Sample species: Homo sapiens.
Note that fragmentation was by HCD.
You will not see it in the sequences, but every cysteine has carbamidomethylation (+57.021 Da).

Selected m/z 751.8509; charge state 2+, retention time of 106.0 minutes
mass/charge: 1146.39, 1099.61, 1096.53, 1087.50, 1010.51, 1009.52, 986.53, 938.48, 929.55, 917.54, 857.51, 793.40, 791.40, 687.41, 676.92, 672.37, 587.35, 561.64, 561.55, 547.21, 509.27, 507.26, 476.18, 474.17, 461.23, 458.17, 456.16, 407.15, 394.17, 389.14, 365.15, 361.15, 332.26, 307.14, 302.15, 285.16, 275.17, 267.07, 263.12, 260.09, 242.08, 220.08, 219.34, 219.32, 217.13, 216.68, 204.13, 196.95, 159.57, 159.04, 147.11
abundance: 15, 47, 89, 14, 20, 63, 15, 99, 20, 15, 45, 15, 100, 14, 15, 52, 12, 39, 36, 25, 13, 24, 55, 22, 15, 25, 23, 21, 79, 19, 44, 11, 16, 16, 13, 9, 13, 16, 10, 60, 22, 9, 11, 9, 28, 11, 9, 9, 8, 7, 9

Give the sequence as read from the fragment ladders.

The precursor's neutral mass is 1501.687 Da, given m/z 751.8509 and charge 2+.

y ions, from the C-terminus, starting at water plus a proton (19.018):
y1 147.11: +128.09 = K
y2 307.14: +160.03 = C(+57.02)
y3 394.17: +87.03 = S
y4 507.26: +113.09 = L/I
y? 791.40: +284.14 = possibly F + H, or Q + R (order not shown)
y? 938.48: +147.08 = F
y? 1009.52: +71.04 = A
Beyond the last y ion, up to the whole peptide (MH+): 493.17 = residues left unassigned

b ladder, read from the N-terminal end, beginning with a proton (1.007):
b1 159.04: +158.03 = D with the terminal +43.01
b2 260.09: +101.05 = T
b3 407.15: +147.06 = F

Between the cleavages of b 407.15 and y 1009.52, by the precursor mass: 87.03 = S

That gives (carb)-DTFSAF{284.14}LSCK; these steps do not settle the rest. L is written for L/I.

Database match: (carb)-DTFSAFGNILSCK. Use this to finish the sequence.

284.14: GNI, 284.148 by calculation
Its calculated mass is 1501.687 Da, and the precursor gives 1501.687.

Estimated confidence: very strong, 99%
Peak annotations: y1 = 147.11, b1 = 159.04, b2-H2O = 242.08, b2 = 260.09, internal GNI = 285.16, y2 = 307.14, b3-H2O = 389.14, y3 = 394.17, b3 = 407.15, y8-NH3 2+ = 461.23, b4-H2O = 476.18, y4 = 507.26, b5-H2O = 547.21, y7 = 791.40, y8 = 938.48, y9 = 1009.52, y10 = 1096.53